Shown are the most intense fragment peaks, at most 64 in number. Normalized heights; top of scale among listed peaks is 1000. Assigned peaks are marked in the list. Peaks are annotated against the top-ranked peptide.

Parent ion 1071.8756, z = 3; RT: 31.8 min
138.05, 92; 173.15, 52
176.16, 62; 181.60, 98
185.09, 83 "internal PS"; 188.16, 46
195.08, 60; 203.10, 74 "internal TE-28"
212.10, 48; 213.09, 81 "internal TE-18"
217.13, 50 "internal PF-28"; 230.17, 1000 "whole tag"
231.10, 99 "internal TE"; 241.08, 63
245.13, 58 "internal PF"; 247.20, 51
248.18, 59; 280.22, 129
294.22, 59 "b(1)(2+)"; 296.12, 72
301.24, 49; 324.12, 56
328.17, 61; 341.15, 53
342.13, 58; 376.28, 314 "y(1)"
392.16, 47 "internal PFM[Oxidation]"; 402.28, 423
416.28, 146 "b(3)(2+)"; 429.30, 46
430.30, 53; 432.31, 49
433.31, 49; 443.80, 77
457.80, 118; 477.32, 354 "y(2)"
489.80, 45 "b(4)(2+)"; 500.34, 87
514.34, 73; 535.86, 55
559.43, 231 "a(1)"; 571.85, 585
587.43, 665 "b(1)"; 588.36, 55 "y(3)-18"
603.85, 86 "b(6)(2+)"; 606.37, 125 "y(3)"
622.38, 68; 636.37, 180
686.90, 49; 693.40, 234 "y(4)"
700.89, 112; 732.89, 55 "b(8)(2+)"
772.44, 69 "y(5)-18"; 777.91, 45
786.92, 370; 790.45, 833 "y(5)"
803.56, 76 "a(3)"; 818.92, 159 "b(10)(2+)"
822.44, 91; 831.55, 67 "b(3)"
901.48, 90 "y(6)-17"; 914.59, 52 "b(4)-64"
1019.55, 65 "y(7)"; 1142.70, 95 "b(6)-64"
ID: [TMT6plex]-K[TMT6plex]PFM[Oxidation]LDEEGDAQTEETQPSETK[TMT6plex], probability 99%
Modifications: a TMT 6/10/11-plex tag on the N-terminus, a TMT 6/10/11-plex tag on K1, oxidation on M4 and a TMT 6/10/11-plex tag on K22; Molecular formula: C129[13C]12H224N29[15N]3O50S; Mass error: +1.4 ppm; Explained intensity: 60%; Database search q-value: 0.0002; From protein: Eukaryotic translation initiation factor 2 subunit 2 (Eif2s2, A6KI11); Location: 21-42; Observed mass: 3212.605 Da

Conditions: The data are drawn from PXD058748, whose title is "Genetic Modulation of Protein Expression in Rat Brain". Source organism: Rattus norvegicus. Conditions of this sample: material: whole brain. Proteolysis: trypsin. Fragment spectra were generated by HCD and measured on Orbitrap Fusion.